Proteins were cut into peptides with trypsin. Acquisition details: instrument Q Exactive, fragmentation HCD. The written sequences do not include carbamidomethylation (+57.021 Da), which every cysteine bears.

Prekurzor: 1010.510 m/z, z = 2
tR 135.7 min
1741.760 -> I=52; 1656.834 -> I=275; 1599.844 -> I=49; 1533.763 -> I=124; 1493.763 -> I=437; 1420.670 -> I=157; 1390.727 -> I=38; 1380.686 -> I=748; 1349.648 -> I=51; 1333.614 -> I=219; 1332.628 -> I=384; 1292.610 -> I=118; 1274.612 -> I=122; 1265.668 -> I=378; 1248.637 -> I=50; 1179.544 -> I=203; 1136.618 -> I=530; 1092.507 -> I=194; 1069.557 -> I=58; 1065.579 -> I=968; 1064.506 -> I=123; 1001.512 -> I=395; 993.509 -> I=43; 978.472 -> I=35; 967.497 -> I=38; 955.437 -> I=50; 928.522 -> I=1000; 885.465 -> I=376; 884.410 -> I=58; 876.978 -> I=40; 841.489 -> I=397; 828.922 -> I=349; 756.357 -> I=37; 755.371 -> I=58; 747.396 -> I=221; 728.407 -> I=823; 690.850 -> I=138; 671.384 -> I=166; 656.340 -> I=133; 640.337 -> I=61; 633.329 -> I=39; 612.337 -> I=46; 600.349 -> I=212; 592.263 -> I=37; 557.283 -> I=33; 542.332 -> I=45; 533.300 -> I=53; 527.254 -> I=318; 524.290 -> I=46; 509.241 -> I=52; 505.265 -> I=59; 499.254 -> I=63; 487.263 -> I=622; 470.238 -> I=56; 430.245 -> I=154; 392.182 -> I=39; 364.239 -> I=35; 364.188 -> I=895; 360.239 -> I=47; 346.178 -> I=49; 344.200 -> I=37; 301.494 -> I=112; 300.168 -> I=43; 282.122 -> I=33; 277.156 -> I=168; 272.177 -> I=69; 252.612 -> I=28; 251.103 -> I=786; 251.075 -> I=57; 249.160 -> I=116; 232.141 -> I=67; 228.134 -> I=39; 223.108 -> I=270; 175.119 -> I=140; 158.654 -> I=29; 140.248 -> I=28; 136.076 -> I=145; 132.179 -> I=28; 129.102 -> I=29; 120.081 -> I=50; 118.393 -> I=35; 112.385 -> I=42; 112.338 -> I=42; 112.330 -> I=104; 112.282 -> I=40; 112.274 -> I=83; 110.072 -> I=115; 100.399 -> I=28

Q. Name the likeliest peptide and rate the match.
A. SYLYLDEAHSIGALGPTGR
Confidence in the match: near certain

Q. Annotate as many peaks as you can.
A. {"110.072": "imm H", "136.076": "imm Y", "175.119": "y1", "223.108": "a2", "232.141": "y2", "249.160": "internal YL-CO", "251.103": "b2", "277.156": "internal YL", "346.178": "b3-H2O", "364.188": "b3", "392.182": "internal YLD", "430.245": "y4", "470.238": "y5-NH3", "487.263": "y5", "499.254": "a4", "505.265": "internal LYLD", "509.241": "b4-H2O", "524.290": "y11-H2O++", "527.254": "b4", "533.300": "y11++", "600.349": "y6", "612.337": "a5", "633.329": "y13++", "640.337": "b5", "671.384": "y7", "690.850": "y14++", "728.407": "y8", "747.396": "y15++", "755.371": "b6", "828.922": "y16++", "841.489": "y9", "884.410": "b7", "885.465": "y17++", "928.522": "y10", "955.437": "b8", "1001.512": "precursor-H2O++", "1064.506": "a9", "1065.579": "y11", "1092.507": "b9", "1136.618": "y12", "1179.544": "b10", "1248.637": "y13-NH3", "1265.668": "y13", "1274.612": "b11-H2O", "1292.610": "b11", "1349.648": "b12", "1380.686": "y14", "1420.670": "b13", "1493.763": "y15", "1533.763": "b14", "1656.834": "y16"}

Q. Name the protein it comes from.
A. serine C-palmitoyltransferase (SPTLC2, Q5ZJ96, Gallus gallus), residues 337 to 355.